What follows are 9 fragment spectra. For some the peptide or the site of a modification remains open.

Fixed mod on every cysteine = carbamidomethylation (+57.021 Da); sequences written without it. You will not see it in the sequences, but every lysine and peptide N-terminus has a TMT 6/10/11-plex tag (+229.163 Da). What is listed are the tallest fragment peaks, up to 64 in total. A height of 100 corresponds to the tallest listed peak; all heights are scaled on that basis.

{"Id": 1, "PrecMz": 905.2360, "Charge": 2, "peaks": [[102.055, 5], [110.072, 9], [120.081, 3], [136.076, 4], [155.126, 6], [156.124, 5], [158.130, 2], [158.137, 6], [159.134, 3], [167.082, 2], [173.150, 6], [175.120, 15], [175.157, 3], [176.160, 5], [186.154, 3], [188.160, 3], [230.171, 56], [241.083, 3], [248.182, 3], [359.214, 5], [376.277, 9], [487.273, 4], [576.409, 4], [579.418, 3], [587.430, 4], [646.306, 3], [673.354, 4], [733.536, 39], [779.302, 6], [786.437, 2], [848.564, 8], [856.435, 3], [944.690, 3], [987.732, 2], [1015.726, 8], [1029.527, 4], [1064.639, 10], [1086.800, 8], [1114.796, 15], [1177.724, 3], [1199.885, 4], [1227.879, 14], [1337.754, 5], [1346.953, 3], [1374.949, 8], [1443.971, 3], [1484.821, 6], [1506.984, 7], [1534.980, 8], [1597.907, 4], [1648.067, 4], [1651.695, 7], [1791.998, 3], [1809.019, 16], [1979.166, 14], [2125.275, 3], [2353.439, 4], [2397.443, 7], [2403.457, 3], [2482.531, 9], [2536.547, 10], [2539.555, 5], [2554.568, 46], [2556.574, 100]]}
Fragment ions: none
Suggested sequence: unknown

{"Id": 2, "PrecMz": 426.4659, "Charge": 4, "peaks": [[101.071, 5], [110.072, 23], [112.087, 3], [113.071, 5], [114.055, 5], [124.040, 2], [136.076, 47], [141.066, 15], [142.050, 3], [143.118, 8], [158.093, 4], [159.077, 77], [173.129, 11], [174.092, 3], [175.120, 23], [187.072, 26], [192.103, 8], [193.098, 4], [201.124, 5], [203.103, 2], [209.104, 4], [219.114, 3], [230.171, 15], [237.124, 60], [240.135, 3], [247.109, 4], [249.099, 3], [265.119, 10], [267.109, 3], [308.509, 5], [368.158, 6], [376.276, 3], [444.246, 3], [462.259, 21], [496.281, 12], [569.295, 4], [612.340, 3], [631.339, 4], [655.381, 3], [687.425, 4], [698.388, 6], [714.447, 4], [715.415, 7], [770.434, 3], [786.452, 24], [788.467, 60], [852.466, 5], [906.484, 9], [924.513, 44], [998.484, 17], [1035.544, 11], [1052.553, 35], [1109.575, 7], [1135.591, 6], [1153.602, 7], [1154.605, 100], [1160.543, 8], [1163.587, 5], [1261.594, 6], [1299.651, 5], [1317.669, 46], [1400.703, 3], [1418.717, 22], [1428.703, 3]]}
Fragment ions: none
Suggested sequence: none found

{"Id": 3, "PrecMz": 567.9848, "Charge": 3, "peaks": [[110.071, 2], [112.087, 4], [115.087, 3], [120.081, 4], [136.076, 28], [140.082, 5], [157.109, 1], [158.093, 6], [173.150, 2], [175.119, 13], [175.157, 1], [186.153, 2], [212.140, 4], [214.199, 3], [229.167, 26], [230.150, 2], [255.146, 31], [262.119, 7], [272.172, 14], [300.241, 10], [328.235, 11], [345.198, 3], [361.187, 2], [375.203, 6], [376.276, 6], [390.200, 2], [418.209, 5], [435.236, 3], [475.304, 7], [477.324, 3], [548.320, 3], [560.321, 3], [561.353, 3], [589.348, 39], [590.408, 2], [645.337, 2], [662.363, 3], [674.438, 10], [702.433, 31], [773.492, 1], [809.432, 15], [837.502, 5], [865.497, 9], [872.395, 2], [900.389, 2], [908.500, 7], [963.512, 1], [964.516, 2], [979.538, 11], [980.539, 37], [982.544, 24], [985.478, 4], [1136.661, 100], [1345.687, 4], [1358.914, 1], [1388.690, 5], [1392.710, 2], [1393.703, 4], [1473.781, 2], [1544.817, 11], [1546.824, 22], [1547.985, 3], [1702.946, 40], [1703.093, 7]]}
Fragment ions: none
Suggested sequence: no confident match

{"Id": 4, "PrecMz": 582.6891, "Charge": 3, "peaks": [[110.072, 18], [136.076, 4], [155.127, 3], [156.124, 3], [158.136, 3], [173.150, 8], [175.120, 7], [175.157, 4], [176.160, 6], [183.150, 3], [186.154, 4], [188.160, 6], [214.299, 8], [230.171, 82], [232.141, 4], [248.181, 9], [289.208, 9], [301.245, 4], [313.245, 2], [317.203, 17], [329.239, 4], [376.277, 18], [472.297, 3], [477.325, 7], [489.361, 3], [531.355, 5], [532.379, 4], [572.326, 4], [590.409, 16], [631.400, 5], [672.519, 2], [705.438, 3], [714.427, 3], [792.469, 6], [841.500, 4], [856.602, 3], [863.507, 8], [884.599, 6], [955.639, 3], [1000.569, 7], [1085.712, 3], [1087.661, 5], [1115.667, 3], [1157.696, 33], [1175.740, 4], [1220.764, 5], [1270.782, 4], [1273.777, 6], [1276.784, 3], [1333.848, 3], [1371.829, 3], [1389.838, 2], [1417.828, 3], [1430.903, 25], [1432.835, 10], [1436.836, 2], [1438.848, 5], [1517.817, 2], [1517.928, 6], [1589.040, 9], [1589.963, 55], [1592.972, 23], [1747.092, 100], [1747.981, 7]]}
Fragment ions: y1 376.277; y4 631.400; y8 1417.828; b1 329.239; b3 572.326; b5 1115.667; a1 301.245; cleaved tag 230.171
Suggested sequence: VNEWKTPGK
Confidence in the match: 45%
Runners-up: none found

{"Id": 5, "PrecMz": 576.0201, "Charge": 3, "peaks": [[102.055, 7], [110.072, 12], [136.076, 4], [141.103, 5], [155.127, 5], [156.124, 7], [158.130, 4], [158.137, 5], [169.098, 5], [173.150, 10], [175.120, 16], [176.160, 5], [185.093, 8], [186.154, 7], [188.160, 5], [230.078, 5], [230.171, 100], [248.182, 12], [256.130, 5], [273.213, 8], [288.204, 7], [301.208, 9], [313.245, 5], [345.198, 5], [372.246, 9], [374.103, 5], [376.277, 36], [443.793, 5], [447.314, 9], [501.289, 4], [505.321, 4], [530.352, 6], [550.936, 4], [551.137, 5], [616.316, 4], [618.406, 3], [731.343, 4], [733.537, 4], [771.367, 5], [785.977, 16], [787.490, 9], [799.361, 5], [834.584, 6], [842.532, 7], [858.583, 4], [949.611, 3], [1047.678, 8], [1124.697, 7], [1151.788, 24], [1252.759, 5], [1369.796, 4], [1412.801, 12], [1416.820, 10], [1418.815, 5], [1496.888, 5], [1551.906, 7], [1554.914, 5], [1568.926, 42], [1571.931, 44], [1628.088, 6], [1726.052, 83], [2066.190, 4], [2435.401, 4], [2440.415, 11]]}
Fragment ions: none
Suggested sequence: no confident match

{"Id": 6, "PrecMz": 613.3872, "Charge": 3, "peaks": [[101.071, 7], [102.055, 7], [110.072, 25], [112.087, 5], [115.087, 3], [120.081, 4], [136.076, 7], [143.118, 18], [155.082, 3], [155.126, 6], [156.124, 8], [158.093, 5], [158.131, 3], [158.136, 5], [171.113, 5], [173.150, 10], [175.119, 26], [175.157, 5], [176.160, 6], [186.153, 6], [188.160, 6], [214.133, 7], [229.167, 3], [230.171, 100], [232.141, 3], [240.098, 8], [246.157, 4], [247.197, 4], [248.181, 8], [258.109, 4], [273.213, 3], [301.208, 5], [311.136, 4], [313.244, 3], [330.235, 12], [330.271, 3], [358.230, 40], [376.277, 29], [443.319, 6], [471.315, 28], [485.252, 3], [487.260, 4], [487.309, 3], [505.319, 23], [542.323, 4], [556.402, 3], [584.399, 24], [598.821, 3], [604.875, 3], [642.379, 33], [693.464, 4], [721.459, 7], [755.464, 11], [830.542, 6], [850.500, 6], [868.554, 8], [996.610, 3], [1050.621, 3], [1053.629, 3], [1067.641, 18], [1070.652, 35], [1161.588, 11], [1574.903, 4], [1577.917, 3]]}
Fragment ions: y1 376.277; b1 358.230; b2 471.315; b3 584.399; b4 721.459; a1 330.235; a2 443.319; a3 556.402; a4 693.464; Imm-Q 101.071; Imm-E 102.055; Imm-H 110.072; cleaved tag 230.171
Suggested sequence: QILHPEASKK
Confidence in the match: 65%
Runners-up: none found

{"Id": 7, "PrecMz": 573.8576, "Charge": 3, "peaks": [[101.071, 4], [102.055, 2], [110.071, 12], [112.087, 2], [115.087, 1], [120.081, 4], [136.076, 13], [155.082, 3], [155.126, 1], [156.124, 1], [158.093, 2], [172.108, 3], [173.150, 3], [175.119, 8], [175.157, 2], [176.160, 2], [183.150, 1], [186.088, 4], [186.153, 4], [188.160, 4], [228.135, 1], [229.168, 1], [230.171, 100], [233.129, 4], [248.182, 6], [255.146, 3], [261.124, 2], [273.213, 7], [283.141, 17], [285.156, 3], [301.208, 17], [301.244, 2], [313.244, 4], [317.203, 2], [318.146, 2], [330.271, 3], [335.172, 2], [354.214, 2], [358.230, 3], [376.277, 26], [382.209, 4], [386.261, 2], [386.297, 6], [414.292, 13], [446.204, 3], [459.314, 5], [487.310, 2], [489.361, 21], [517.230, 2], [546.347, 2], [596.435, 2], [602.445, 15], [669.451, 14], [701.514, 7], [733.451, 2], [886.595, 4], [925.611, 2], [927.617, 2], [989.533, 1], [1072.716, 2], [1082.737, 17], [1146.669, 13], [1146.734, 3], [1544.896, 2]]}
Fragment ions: none
Suggested sequence: unassigned

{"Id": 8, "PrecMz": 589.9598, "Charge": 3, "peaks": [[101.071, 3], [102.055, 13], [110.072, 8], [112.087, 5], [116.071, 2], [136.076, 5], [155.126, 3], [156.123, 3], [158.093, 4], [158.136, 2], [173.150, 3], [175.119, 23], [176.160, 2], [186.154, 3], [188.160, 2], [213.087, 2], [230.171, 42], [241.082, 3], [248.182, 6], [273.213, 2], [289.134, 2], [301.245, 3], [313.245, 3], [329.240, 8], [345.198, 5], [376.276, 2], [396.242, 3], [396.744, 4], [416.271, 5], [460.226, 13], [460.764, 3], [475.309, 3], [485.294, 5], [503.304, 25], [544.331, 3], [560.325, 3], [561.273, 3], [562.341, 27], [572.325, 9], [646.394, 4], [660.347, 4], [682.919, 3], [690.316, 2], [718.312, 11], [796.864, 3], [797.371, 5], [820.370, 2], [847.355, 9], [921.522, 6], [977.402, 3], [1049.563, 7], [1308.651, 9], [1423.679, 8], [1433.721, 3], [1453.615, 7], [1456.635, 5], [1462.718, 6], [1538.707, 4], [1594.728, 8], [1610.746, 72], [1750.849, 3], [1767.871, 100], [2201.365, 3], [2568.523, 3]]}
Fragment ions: none
Suggested sequence: no peptide assigned

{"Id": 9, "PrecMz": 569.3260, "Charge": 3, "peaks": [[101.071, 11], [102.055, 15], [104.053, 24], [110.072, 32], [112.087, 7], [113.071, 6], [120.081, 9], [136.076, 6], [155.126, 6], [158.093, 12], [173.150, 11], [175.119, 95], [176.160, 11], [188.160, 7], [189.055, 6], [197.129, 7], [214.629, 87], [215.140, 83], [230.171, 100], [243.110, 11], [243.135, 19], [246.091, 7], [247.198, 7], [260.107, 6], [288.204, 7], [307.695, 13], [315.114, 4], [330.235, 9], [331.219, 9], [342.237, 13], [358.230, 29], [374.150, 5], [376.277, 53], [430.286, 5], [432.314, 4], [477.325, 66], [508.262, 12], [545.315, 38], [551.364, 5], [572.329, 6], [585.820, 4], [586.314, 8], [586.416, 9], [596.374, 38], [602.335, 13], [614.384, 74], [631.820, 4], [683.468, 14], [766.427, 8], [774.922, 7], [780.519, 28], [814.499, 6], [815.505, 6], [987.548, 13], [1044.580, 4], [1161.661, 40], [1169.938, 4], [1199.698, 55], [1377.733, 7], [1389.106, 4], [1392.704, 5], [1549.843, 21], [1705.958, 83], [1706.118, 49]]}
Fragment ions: none
Suggested sequence: no reliable match

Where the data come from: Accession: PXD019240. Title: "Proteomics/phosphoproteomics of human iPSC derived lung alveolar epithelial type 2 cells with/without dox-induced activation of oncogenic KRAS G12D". The sample material stems from Homo sapiens. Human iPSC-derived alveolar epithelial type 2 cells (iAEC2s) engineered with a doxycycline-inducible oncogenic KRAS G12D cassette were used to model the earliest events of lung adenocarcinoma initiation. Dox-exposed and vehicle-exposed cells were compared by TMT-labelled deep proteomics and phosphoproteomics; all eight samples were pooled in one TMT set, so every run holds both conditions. For digestion, trypsin was used. MS used: Q Exactive HF-X. Peaks come from MaxQuant's processed lists, in which most multiply charged fragments are given as 1+.